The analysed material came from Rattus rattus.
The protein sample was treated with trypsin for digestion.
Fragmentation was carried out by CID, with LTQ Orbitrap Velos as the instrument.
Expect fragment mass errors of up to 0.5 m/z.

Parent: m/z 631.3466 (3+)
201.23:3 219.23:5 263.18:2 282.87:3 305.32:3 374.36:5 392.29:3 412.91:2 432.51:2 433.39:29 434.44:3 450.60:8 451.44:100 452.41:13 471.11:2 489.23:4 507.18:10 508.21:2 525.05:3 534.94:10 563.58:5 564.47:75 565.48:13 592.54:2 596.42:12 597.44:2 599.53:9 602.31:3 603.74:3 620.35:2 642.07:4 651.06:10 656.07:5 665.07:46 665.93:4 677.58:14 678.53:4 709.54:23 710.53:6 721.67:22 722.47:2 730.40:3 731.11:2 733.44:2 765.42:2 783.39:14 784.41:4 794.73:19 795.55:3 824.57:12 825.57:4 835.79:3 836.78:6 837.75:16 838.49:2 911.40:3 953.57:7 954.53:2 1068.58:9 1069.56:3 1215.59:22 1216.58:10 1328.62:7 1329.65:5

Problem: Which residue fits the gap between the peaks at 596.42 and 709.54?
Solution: The spacing comes out at 113.12. That corresponds to leucine or isoleucine (L/I), residue mass 113.08.

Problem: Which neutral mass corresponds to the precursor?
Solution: In daltons, 1891.018, from (m/z − 1.00728) × 3.

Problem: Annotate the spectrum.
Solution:
451.44	y1 +K(itraq8)
564.47	y2 +L
282.87	y2++
677.58	y3 +L
730.40	y9++
433.39	b1 +(itraq8)-Q
596.42	b2 +Y
709.54	b3 +L
953.57	b5 +DE
1215.59	b7 +DM(ox)
1328.62	b8 +L
665.07	b8++
599.53	b7-H2O++
656.07	b8-H2O++
534.94	b6++ or y6++
721.67	b9++ or y9-H2O++
824.57	y4 or b4
1068.58	b6 or y6
452.41	y1 13C
565.48	y2 13C
597.44	b2 13C
678.53	y3 13C
710.53	b3 13C
954.53	b5 13C
1216.58	b7 13C
1329.65	b8 13C

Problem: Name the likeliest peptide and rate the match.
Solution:
  (itraq8)-QYLDEDM(ox)LLK(itraq8) (0.99)

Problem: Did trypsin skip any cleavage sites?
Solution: No, none.

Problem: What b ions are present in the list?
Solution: b1, b2, b3, b5, b7 and b8.